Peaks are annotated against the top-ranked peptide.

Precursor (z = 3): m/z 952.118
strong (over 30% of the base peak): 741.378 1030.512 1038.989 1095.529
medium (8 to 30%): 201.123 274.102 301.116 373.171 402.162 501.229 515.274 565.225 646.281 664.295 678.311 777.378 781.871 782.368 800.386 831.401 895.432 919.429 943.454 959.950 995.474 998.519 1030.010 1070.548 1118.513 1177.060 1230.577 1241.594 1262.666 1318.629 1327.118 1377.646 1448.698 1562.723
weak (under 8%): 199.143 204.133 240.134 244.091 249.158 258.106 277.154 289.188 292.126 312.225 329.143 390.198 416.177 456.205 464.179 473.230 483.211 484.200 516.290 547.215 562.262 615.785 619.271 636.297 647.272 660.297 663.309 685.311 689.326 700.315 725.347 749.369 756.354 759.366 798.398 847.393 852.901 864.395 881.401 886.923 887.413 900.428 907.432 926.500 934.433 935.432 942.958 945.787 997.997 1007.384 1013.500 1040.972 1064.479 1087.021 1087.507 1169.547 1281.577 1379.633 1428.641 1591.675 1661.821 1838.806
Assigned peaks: y3 +AAK 289.188; y5 +PE 515.274; y7 +PE 741.378; y13²⁺ 725.347; y14²⁺ +N 782.368; y22²⁺ 1241.594; b2 +VT 201.123; b4 +GD 373.171; b5 +Q 501.229; b6 +Y 664.295; b7 +I 777.378; b8 +S 864.395; b9 +A 935.432; b10 +E 1064.479; y16-H2O²⁺ 886.923; y16-NH3²⁺ 887.413; y20-H2O²⁺ 1087.021; y20-NH3²⁺ 1087.507; b3-H2O 240.134; b5-H2O 483.211; b5-NH3 484.200; b6-H2O 646.281; b6-NH3 647.272; b7-H2O 759.366; b8-NH3 847.393; a6 636.297; int TGD 274.102; int GDQ 301.116; int AEQ 329.143; int TGDQ 402.162; int SAEQ 416.177; int GDQY 464.179
Sequence: VTGDQYISAEQVNAFC[+57.0215]GSK[+58.0055]PEPEAAK (favoured, 70%)

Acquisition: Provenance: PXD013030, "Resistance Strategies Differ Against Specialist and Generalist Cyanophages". The protease used was trypsin. How were the spectra acquired? On Q Exactive, using HCD.